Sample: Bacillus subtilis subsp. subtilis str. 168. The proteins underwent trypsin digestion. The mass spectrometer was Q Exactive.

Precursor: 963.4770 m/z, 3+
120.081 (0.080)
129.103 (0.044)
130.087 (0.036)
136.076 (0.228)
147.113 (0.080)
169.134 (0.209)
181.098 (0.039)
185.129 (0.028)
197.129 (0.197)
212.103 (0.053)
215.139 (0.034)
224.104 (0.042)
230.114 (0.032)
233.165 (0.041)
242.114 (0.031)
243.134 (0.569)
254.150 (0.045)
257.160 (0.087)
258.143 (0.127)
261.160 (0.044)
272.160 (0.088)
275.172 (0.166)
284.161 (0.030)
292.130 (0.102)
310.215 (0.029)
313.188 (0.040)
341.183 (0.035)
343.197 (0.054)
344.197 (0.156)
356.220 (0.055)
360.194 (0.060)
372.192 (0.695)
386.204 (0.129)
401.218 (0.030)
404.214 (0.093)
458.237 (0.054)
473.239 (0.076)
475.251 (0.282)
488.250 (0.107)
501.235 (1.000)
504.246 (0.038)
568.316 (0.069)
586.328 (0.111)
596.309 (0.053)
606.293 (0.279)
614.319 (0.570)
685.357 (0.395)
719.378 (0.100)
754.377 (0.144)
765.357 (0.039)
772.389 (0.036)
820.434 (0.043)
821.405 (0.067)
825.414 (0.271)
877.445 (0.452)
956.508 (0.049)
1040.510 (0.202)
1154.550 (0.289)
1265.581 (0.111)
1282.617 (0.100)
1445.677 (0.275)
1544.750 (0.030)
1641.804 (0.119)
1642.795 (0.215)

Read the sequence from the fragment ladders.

The precursor sits at m/z 963.4770 with charge 3+, so the neutral mass is 2887.409 Da.

Beginning at water plus a proton (19.018), read the y ions from the C-terminus:
y1 147.113: +128.095 = K
y2 275.172: +128.059 = Q
y3 404.214: +129.042 = E
y4 475.251: +71.037 = A
y5 606.293: +131.042 = M
y6 719.378: +113.085 = L/I
y7 820.434: +101.056 = T
y8 877.445: +57.011 = G
y9 1040.510: +163.065 = Y
y10 1154.550: +114.040 = N
y11 1282.617: +128.067 = Q
y12 1445.677: +163.060 = Y
y13 1544.750: +99.073 = V
y14 1641.804: +97.054 = P
Last y ion to MH+: 1246.61 = a stretch of undetermined residues

Start at 1.007 (a proton) and follow the b series from the N-terminus:
b? 372.192: +371.185 = a stretch of undetermined residues
b? 501.235: +129.043 = E
b? 614.319: +113.084 = L/I
b? 685.357: +71.038 = A
b? 772.389: +87.032 = S
b? 956.508: +184.119 = possibly A + L/I

From b 956.508, y 1641.804 and the neutral mass: 291.11 = possibly Q + Y

Together the steps give [gap 371.185]ELAS[gap 184.119][gap 291.11]PVYQNYGTLMAEQK, with each open stretch written as its mass. L is written for L/I.

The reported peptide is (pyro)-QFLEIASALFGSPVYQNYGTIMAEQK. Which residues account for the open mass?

371.185 Da is (pyro)-QFL, whose residues add up to 371.185.
184.119 Da is AL, whose residues add up to 184.121.
291.11 Da is FGS, whose residues add up to 291.122.
The whole peptide comes to 2887.410 Da, against 2887.409 measured.

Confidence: secure, 99%
Fragment ions:
b4 501.235
b3 372.192
b5 614.319
int LE 243.134
y8 877.445
b6 685.357
y10 1154.550
y4 475.251
y5 606.293
y12 1445.677
b8-H2O 825.414
imm Y 136.076
y14 iso1 1642.795
int PV-CO 169.134
y9 1040.510
int PV 197.129
y2 275.172
a3 344.197
b7-H2O 754.377
y3-H2O 386.204
y2-NH3 258.143
y14 1641.804
y11-NH3 1265.581
a5 586.328
int PVYQ 488.250
int YQ 292.130
y6 719.378
y11 1282.617
y3 404.214
int IAS 272.160
y2-H2O 257.160
y1 147.113
imm F 120.081
a4 473.239
y14²⁺ 821.405
y6²⁺ 360.194
int LEI 356.220
int IASA 343.197
int ASA-H2O 212.103
b5-H2O 596.309
b9 956.508
int IAS-H2O 254.150
int FL 261.160
y1-H2O 129.103
y7 820.434
int GSP-H2O 224.104
int FL-CO 233.165
int PVYQNY 765.357
b7 772.389
y1-NH3 130.087
int GSPV 341.183
int TI 215.139
int ASA 230.114
int GSP 242.114
int SPV 284.161
y13 1544.750
int IA 185.129